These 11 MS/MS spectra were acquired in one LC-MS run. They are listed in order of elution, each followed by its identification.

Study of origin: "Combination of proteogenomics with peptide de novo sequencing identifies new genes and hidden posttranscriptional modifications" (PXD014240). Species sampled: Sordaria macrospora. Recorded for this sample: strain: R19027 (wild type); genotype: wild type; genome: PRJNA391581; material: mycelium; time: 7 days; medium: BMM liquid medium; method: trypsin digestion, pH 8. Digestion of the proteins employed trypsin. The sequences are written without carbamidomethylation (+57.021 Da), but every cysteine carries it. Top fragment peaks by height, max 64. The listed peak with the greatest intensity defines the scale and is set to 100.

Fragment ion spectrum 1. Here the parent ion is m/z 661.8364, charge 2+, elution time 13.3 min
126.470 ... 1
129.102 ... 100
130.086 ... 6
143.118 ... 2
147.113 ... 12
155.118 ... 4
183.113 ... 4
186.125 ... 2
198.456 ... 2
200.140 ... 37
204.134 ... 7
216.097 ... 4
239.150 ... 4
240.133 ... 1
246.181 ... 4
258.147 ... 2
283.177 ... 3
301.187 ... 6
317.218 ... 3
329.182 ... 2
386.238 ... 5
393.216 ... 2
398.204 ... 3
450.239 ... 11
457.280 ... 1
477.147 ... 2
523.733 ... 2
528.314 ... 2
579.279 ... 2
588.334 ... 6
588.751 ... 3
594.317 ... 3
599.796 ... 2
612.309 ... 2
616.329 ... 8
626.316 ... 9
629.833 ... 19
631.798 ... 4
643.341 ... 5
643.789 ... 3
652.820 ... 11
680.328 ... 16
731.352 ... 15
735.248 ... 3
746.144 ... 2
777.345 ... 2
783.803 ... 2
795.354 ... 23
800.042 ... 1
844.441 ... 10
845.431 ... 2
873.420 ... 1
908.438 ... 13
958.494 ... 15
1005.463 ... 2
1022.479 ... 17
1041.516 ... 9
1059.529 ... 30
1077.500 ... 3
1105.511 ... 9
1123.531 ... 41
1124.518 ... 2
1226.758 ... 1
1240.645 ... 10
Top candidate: AKTNLDTEGM(+15.99)VK
P(correct): 99%
Assigned peaks: y1-H2O+ (129.10), y1-NH3+ (130.09), y1+ (147.11), b2-NH3+ (183.11), b2+ (200.14), int. TN (216.10), y2+ (246.18), b3-H2O+ (283.18), b3+ (301.19), int. TNL (329.18), y4-CH4SO+ (386.24), y3+ (393.22), b4-NH3+ (398.20), y4+ (450.24), int. KTNL (457.28), b5+ (528.31), y5+ (579.28), y11-CH4SO++ (594.32), y6-CH4SO+ (616.33), y11++ (626.32), p-CH4SO++ (629.83), b6+ (643.34), y6+ (680.33), y7-CH4SO+ (731.35), y7-H2O+ (777.35), y7+ (795.35), y8-CH4SO+ (844.44), y8+ (908.44), y9-NH3+ (1005.46), y9+ (1022.48), y10-CH4SO+ (1059.53), y10-H2O+ (1105.51), y10+ (1123.53)

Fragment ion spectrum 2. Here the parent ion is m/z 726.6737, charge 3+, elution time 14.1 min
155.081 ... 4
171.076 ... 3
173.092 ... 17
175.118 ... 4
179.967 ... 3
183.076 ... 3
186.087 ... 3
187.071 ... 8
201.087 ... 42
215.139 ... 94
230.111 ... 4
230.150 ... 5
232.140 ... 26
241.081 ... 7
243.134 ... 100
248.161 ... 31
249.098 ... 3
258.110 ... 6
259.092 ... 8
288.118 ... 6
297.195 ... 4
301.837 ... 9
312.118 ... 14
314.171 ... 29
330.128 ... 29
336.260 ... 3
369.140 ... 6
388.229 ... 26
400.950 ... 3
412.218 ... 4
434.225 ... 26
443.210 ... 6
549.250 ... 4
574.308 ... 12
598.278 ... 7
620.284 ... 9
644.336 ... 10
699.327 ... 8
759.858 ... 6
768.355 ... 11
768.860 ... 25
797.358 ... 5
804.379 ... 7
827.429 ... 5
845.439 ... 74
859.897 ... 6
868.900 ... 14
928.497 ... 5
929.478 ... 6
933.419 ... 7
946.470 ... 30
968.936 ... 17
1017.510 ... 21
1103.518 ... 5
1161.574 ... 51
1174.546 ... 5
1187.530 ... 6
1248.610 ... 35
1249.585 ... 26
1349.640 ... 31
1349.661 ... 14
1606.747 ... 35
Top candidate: LEAEEAGETSGSATPKADGETK
P(correct): 99%
Assigned peaks: int. AT-H2O (155.08), int. AT (173.09), int. EA-H2O (183.08), int. GE (187.07), int. EA (201.09), a2+ (215.14), y2-H2O+ (230.15), int. EE-H2O (241.08), b2+ (243.13), y2+ (248.16), int. EAG (258.11), int. EE (259.09), int. GET (288.12), int. EAE-H2O (312.12), b3+ (314.17), int. EAE (330.13), int. PKAD (412.22), y4+ (434.23), b4+ (443.21), y5+ (549.25), y6+ (620.28), y16-NH3++ (759.86), y16++ (768.36), y8-H2O+ (827.43), y8+ (845.44), y18-NH3++ (859.90), y9+ (946.47), y10+ (1017.51), y12+ (1161.57), y13+ (1248.61), y14+ (1349.66), y17+ (1606.75)

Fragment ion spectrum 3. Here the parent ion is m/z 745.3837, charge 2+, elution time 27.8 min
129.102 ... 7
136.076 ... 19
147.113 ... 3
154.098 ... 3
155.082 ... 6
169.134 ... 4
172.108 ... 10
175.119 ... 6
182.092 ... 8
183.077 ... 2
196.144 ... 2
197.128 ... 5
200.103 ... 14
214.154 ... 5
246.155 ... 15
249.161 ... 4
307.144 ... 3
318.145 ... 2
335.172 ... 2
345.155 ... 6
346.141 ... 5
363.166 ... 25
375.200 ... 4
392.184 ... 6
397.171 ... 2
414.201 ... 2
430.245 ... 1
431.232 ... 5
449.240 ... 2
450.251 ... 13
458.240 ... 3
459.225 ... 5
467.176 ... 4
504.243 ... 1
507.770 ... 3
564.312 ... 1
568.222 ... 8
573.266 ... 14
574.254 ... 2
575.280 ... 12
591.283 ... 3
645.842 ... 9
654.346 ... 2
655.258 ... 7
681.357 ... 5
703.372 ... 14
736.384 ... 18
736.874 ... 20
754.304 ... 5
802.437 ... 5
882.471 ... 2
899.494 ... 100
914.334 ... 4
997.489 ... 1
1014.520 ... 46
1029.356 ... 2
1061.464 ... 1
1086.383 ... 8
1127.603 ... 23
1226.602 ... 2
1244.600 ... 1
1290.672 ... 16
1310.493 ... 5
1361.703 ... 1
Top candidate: QAYIDPVKAEEAR
P(correct): 99%
Assigned peaks: immonium Y (136.08), int. PV-CO (169.13), a2+ (172.11), y1+ (175.12), b2-H2O+ (182.09), b2-NH3+ (183.08), int. PV (197.13), b2+ (200.10), y2+ (246.16), a3+ (335.17), b3-H2O+ (345.16), b3-NH3+ (346.14), b3+ (363.17), y3+ (375.20), int. YID (392.18), b8-H2O++ (449.24), y8++ (450.25), b4-H2O+ (458.24), b4-NH3+ (459.23), y4+ (504.24), y9++ (507.77), y10++ (564.31), b5-H2O+ (573.27), b5-NH3+ (574.25), y5+ (575.28), b5+ (591.28), y11++ (645.84), int. PVKAEE (654.35), y12++ (681.36), y6+ (703.37), p-H2O++ (736.38), p-NH3++ (736.87), y7+ (802.44), y8-NH3+ (882.47), y8+ (899.49), y9-NH3+ (997.49), y9+ (1014.52), y10+ (1127.60), b11-H2O+ (1226.60), b11+ (1244.60), y11+ (1290.67), y12+ (1361.70)

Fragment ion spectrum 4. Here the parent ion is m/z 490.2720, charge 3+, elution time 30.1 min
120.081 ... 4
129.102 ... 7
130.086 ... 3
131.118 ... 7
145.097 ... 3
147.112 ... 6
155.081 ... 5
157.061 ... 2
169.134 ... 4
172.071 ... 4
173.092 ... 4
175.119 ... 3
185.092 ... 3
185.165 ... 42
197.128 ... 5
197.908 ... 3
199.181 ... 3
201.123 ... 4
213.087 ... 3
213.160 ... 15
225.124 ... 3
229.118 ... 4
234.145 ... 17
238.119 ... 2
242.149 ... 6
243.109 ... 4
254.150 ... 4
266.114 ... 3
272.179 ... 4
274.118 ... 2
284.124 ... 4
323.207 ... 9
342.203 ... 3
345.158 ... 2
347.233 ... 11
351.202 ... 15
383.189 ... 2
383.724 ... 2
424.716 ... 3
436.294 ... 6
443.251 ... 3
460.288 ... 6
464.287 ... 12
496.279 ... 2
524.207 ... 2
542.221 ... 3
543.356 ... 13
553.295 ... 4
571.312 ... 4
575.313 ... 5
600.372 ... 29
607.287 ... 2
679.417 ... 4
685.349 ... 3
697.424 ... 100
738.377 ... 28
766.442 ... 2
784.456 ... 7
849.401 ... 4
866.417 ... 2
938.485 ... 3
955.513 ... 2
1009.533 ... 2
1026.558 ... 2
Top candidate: IVETAGNSPGPVISK
P(correct): 99%
Assigned peaks: y1-H2O+ (129.10), y1-NH3+ (130.09), int. TA-CO (145.10), y1+ (147.11), int. PG (155.08), int. PV-CO (169.13), int. GN (172.07), int. TA (173.09), int. SP (185.09), a2+ (185.17), int. PV (197.13), int. IS (201.12), b2+ (213.16), int. VE (229.12), y2+ (234.15), int. AGN (243.11), int. GPV (254.15), y5++ (272.18), b3+ (342.20), y3+ (347.23), int. PGPV (351.20), y8-H2O++ (383.72), b4+ (443.25), int. PGPVI (464.29), b5-H2O+ (496.28), y5+ (543.36), b6-H2O+ (553.30), b6+ (571.31), y6+ (600.37), y7-H2O+ (679.42), b7+ (685.35), y7+ (697.42), y8-H2O+ (766.44), y8+ (784.46), y10-NH3+ (938.49), y10+ (955.51), y11-NH3+ (1009.53), y11+ (1026.56)

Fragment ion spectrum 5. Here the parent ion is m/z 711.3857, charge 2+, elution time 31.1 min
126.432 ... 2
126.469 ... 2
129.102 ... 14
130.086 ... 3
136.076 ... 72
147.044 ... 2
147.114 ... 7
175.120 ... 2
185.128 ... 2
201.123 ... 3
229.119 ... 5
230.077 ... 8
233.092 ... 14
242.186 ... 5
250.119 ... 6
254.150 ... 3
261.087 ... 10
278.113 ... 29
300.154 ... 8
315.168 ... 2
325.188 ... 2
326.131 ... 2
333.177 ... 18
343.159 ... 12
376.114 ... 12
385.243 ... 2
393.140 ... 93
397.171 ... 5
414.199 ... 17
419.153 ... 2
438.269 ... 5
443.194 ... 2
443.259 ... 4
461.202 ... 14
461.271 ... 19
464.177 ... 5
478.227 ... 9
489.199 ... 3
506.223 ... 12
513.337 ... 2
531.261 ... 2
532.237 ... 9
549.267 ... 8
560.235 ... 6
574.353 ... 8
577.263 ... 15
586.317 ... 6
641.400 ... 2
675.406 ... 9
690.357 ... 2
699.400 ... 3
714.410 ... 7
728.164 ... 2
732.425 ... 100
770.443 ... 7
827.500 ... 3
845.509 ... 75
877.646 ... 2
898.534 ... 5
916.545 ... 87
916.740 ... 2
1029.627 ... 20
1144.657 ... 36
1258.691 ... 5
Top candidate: YNDLAIGTIKGEK
P(correct): 99%
Assigned peaks: y1-H2O+ (129.10), y1-NH3+ (130.09), immonium Y (136.08), y1+ (147.11), int. LA (185.13), int. DL-CO (201.12), int. DL (229.12), int. ND (230.08), int. IK (242.19), a2+ (250.12), b2-NH3+ (261.09), b2+ (278.11), int. DLA (300.15), y3-H2O+ (315.17), y3+ (333.18), int. NDL (343.16), b3-NH3+ (376.11), int. IGTI (385.24), b3+ (393.14), int. NDLA (414.20), y4-H2O+ (443.26), y4+ (461.27), a4+ (478.23), b4-NH3+ (489.20), b4+ (506.22), a5+ (549.27), b5-NH3+ (560.24), y5+ (574.35), b5+ (577.26), y6+ (675.41), y7-H2O+ (714.41), y7+ (732.43), y8-H2O+ (827.50), y8+ (845.51), y9-H2O+ (898.53), y9+ (916.55), y10+ (1029.63), y11+ (1144.66), y12+ (1258.69)

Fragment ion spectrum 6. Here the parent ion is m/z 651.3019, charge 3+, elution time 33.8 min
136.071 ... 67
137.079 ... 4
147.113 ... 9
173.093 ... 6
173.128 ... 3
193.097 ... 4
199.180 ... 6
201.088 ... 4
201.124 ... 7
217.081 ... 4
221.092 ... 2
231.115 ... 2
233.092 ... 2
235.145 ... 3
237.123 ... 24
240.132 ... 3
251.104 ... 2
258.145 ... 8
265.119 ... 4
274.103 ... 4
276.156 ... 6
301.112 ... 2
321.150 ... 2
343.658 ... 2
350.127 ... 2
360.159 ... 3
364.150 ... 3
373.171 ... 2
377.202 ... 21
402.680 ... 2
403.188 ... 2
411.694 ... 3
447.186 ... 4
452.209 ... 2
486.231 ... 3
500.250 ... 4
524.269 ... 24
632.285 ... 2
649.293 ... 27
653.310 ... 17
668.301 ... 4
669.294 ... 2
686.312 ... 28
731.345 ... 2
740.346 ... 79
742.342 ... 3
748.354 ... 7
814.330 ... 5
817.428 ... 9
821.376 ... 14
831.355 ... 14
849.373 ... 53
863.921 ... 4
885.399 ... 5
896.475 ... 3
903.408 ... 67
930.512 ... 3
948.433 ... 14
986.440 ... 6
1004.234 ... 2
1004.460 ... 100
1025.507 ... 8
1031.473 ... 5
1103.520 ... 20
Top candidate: AEKGNEGYVTYSEFTEK
P(correct): 99%
Assigned peaks: y1+ (147.11), a2+ (173.09), int. VT-CO (173.13), int. GY-CO (193.10), b2+ (201.09), int. VT (201.12), int. SE (217.08), int. GY (221.09), int. YS-H2O (233.09), int. TY-CO (237.12), int. YS (251.10), y2-H2O+ (258.15), int. TY (265.12), y2+ (276.16), int. GNE (301.11), b7++ (343.66), int. SEF (364.15), y3+ (377.20), y7++ (452.21), b5+ (500.25), y4+ (524.27), y5+ (653.31), b7-H2O+ (668.30), b7-NH3+ (669.29), b7+ (686.31), y6+ (740.35), a8+ (821.38), b8-H2O+ (831.36), b8+ (849.37), y7-H2O+ (885.40), y7+ (903.41), b9+ (948.43), y8-H2O+ (986.44), y8+ (1004.46), b10-H2O+ (1031.47), y9+ (1103.52)

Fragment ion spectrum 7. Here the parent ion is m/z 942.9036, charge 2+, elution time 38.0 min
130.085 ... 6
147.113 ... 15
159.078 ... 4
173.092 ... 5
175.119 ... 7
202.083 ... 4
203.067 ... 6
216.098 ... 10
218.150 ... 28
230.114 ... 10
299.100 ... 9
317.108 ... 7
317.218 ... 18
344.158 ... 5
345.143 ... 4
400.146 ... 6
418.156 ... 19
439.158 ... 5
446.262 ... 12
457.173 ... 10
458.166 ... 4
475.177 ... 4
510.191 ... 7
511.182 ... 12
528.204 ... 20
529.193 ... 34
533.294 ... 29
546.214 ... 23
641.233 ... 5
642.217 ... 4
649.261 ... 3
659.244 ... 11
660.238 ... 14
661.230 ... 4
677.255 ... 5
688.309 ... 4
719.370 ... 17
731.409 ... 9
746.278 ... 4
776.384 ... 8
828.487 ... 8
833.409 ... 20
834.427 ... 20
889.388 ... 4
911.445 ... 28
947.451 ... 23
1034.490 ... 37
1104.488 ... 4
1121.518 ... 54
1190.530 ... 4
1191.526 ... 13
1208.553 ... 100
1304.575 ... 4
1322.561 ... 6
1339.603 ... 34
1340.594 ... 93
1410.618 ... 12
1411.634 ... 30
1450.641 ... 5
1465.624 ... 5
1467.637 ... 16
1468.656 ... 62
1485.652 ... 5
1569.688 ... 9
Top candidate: DSNTGAMSSSNGGWSEVAK
P(correct): 99%
Assigned peaks: y1-NH3+ (130.09), y1+ (147.11), int. TG (159.08), int. SN (202.08), b2+ (203.07), int. NT (216.10), y2+ (218.15), int. TGA (230.11), b3-H2O+ (299.10), b3+ (317.11), y3+ (317.22), int. NTGA (344.16), b4-H2O+ (400.15), b4+ (418.16), y4+ (446.26), b5-H2O+ (457.17), b5+ (475.18), b6-H2O+ (528.20), b6-NH3+ (529.19), y5+ (533.29), b6+ (546.21), a7+ (649.26), b7-H2O+ (659.24), b7-NH3+ (660.24), b7+ (677.26), y6+ (719.37), b8-H2O+ (746.28), y7+ (776.38), y8+ (833.41), y9+ (947.45), y10+ (1034.49), y11-NH3+ (1104.49), y11+ (1121.52), y12-H2O+ (1190.53), y12-NH3+ (1191.53), y12+ (1208.55), y13-NH3+ (1322.56), y13+ (1339.60), y14+ (1410.62), y15-NH3+ (1450.64), y15+ (1467.64)

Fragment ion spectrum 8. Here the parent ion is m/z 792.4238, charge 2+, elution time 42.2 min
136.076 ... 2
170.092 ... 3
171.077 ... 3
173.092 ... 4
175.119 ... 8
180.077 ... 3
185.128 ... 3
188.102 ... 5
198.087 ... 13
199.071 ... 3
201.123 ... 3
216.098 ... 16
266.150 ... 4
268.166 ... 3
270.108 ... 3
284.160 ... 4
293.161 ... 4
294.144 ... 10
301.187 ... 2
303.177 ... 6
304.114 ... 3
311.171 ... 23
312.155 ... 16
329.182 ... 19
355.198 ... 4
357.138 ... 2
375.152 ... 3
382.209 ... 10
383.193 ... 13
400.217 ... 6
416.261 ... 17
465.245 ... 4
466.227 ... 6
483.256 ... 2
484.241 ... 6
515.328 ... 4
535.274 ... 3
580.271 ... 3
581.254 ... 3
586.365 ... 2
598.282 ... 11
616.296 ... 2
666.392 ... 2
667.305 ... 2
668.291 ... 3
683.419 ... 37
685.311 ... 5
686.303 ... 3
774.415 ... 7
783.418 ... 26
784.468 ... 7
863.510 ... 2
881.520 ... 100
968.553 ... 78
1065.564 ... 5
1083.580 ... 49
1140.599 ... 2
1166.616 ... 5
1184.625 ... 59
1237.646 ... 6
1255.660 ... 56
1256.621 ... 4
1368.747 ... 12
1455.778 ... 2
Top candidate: QSIATDSPTPAVLQR
P(correct): 99%
Assigned peaks: int. AT (173.09), y1+ (175.12), int. IA (185.13), a2+ (188.10), b2-H2O+ (198.09), b2-NH3+ (199.07), int. SI (201.12), b2+ (216.10), int. PAV (268.17), a3+ (301.19), y2+ (303.18), int. TDS (304.11), b3-H2O+ (311.17), b3-NH3+ (312.16), b3+ (329.18), int. ATDS (375.15), b4-H2O+ (382.21), b4-NH3+ (383.19), b4+ (400.22), y3+ (416.26), b5-H2O+ (483.26), b5-NH3+ (484.24), y4+ (515.33), y5+ (586.37), b6-H2O+ (598.28), b6+ (616.30), y6-NH3+ (666.39), y6+ (683.42), b7-H2O+ (685.31), b7-NH3+ (686.30), p-H2O++ (783.42), y7+ (784.47), y8-H2O+ (863.51), y8+ (881.52), y9+ (968.55), y10-H2O+ (1065.56), y10+ (1083.58), y11-H2O+ (1166.62), y11+ (1184.63), y12-H2O+ (1237.65), y12+ (1255.66), y13+ (1368.75), y14+ (1455.78)

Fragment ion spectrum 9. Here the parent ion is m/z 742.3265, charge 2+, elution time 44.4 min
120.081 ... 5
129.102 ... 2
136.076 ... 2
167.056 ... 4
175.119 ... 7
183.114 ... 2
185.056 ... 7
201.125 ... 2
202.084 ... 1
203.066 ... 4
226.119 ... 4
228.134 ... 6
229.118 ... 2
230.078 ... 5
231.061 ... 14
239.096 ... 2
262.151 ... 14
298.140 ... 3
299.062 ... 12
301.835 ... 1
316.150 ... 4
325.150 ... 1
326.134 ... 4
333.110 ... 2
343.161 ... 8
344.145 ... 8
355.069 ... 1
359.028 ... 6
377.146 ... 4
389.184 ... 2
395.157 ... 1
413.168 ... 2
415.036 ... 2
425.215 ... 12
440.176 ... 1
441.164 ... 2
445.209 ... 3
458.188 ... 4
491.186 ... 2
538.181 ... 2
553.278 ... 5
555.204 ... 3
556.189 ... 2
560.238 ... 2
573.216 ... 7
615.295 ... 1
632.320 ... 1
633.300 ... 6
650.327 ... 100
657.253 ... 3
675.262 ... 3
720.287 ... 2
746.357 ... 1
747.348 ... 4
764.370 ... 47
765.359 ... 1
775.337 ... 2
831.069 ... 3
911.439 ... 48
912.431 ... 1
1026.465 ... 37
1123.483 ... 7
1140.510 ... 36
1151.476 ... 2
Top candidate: DDLNDFNPQYSR
P(correct): 99%
Assigned peaks: immonium F (120.08), immonium Y (136.08), y1+ (175.12), int. DL-CO (201.13), int. ND-CO (202.08), a2+ (203.07), int. PQ (226.12), int. LN (228.13), int. DL (229.12), int. ND (230.08), b2+ (231.06), y2+ (262.15), a3+ (316.15), b3-H2O+ (326.13), int. DLN (343.16), b3+ (344.15), int. NDF (377.15), int. PQY (389.18), y3+ (425.22), b4-H2O+ (440.18), b4-NH3+ (441.16), b4+ (458.19), int. NDFN (491.19), y4+ (553.28), b5-H2O+ (555.20), b5-NH3+ (556.19), b5+ (573.22), y5-H2O+ (632.32), y5-NH3+ (633.30), y5+ (650.33), b6+ (720.29), y6-H2O+ (746.36), y6-NH3+ (747.35), y6+ (764.37), y7+ (911.44), y8+ (1026.47), y9-NH3+ (1123.48), y9+ (1140.51)

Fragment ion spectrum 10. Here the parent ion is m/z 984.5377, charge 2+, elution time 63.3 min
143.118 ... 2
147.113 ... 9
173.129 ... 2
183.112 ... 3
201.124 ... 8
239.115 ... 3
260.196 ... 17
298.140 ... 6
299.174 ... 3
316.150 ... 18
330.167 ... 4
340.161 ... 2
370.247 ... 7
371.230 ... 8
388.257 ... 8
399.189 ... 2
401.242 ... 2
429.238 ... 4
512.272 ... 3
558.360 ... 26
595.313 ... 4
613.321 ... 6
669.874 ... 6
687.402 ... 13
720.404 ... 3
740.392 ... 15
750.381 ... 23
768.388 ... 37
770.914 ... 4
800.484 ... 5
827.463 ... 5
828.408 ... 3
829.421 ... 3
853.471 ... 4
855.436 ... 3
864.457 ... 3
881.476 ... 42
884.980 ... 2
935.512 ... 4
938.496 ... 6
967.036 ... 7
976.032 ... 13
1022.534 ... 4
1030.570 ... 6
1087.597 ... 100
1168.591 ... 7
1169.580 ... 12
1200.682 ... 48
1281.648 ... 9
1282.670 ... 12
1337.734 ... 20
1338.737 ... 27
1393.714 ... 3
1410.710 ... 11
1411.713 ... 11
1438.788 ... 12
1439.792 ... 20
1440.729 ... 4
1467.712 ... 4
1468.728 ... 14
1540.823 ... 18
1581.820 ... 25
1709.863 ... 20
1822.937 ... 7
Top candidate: VTDLTTHIGTEIEGLQLK
P(correct): 99%
Assigned peaks: y1+ (147.11), a2+ (173.13), b2-H2O+ (183.11), b2+ (201.12), int. TH (239.12), y2+ (260.20), b3-H2O+ (298.14), b3+ (316.15), int. TDL (330.17), int. TTH (340.16), y3-H2O+ (370.25), y3-NH3+ (371.23), y3+ (388.26), a4+ (401.24), b4+ (429.24), b5-H2O+ (512.27), y5+ (558.36), b6-H2O+ (613.32), y6+ (687.40), a7+ (740.39), b7-H2O+ (750.38), b7+ (768.39), y7+ (800.48), a8+ (853.47), b8+ (881.48), b9+ (938.50), p-NH3++ (976.03), y9+ (1030.57), y10+ (1087.60), b11+ (1168.59), y11+ (1200.68), b12+ (1281.65), y12+ (1337.73), y12+ isotope (1338.74), b13+ (1410.71), b13+ isotope (1411.71), y13+ (1438.79), b14+ (1467.71)

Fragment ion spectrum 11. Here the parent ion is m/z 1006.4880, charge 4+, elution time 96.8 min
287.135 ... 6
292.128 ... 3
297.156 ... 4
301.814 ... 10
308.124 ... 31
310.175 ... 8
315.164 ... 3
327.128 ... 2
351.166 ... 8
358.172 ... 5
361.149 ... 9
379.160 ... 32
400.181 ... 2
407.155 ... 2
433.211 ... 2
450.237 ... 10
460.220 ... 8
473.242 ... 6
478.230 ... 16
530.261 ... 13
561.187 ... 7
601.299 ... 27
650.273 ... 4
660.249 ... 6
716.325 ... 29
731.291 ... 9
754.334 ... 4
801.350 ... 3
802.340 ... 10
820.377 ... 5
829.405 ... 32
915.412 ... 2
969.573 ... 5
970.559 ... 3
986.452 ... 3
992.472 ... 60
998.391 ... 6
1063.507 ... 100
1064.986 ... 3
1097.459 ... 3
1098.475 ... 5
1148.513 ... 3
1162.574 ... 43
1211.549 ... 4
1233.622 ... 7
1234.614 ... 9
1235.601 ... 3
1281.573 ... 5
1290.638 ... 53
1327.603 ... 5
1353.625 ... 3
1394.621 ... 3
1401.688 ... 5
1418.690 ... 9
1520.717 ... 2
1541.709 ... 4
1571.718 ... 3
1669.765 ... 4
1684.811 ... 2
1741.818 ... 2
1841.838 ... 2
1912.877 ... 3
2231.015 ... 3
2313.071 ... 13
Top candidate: SYGAVGDGITDDTAALNHLFQTAANTQGAVAYIDAGYYK
P(correct): 90%
Assigned peaks: int. ANT (287.14), int. YGA (292.13), b3+ (308.12), y2+ (310.18), a4+ (351.17), int. TAAN (358.17), b4-H2O+ (361.15), b4+ (379.16), int. DAGY (407.16), a5+ (450.24), b5-H2O+ (460.22), y3+ (473.24), b5+ (478.23), y4+ (530.26), y5+ (601.30), b7+ (650.27), y6+ (716.33), b9+ (820.38), y7+ (829.41), y8+ (992.47), y9+ (1063.51), b21-H2O++ (1064.99), y10+ (1162.57), y11+ (1233.62), y12+ (1290.64), b15+ (1394.62), y13+ (1418.69), b22-NH3+ (2231.02)